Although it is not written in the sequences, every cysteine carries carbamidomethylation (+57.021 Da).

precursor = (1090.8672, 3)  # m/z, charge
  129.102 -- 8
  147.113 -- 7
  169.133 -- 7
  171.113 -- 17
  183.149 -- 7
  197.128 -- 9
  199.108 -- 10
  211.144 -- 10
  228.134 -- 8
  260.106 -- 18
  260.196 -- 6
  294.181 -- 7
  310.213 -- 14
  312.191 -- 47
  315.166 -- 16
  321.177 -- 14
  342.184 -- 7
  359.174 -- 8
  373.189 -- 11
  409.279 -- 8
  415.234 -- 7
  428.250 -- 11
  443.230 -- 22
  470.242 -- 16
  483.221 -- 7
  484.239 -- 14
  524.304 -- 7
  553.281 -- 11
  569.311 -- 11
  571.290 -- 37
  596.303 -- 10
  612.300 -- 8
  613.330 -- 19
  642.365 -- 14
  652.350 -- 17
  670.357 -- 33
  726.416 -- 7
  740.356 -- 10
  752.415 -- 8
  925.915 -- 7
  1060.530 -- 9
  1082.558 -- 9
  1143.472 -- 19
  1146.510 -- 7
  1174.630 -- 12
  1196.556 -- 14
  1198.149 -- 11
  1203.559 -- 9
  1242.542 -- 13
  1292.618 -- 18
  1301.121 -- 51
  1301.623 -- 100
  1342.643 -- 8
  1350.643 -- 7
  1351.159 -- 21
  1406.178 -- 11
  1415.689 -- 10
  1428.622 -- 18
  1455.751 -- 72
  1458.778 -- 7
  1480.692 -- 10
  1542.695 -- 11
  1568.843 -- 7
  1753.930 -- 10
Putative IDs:
1. TPLMQVPVLVDLNGN(+0.98)HLWVNCEQQYSSK [0.45]
2. TPLMQVPVLVDLN(+0.98)GNHLWVNCEQQYSSK [0.40]
Same sequence; the site is what is uncertain.
From protein: Basic 7S globulin (BG, P13917)
Position in protein: 55-82
Organism: Glycine max
Precursor neutral mass: 3269.580 Da
Peak labels for the leading candidate:
ion	m/z
y1-H2O	129.102
y1	147.113
internal-VP-CO	169.133
a2	171.113
internal-PL-CO	183.149
internal-VP	197.128
b2	199.108
internal-PL	211.144
internal-QV	228.134
internal-MQ	260.106
b3-H2O	294.181
internal-PVL	310.213
b3	312.191
y3	321.177
internal-PLM	342.184
internal-MQV	359.174
internal-LMQ	373.189
internal-VPVL	409.279
a4	415.234
b4	443.230
internal-PLMQ	470.242
y4	484.239
internal-PVLVD	524.304
b5-H2O	553.281
internal-PLMQV	569.311
b5	571.290
y5	612.300
a6	642.365
b6-H2O	652.350
b6	670.357
y6	740.356
y15 2+	925.915
y9	1143.472
y19 2+	1146.510
y10	1242.542
y22-NH3 2+	1292.618
y22 2+	1301.121
y22 2+ isotope	1301.623
y23 2+	1350.643
y24-NH3 2+	1406.178
y11	1428.622

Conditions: Experimental condition: organism: Glycine max; material: soybean protein isolate; extract: alkaline extraction, acid precipitation, soluble at pH 7.2, ultrafiltration 3 kDa. Digestion: trypsin. Tandem mass spectra were obtained on Orbitrap Exploris 480 by means of HCD fragmentation.